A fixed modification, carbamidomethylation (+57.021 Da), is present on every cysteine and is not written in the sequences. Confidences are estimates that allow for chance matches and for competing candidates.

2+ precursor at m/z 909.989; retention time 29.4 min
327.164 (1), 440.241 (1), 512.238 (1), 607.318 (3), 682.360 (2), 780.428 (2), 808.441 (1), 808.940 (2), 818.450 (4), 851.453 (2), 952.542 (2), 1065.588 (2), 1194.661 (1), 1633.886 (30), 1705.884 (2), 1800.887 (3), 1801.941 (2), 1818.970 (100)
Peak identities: {"y6": 780.43, "y7": 851.45, "y9": 1065.59, "y14": 1633.89, "b5": 512.24, "y14-18^2": 808.44, "y14-17^2": 808.94, "b6-18": 607.32, "int(PQT)": 327.16}
Top candidate: NAPQTIELTAVKENYK
Chance of being right: 0.90
Elemental formula: C80H131N21O27 | Calculated monoisotopic mass: 1817.9523 Da | Matched intensity: 27% | Source protein: CarboxypepD_reg-like domain-containing protein (SAMN05444388_102348, A0A1M5J1J0) | Protein positions: 168-183 | Taxon: Flavobacterium johnsoniae | Measured neutral mass: 1817.963 Da

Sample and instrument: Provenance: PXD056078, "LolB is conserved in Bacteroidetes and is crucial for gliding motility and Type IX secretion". Organism of origin: Flavobacterium johnsoniae. Enzymatic digestion was performed using trypsin. Spectra from timsTOF Pro.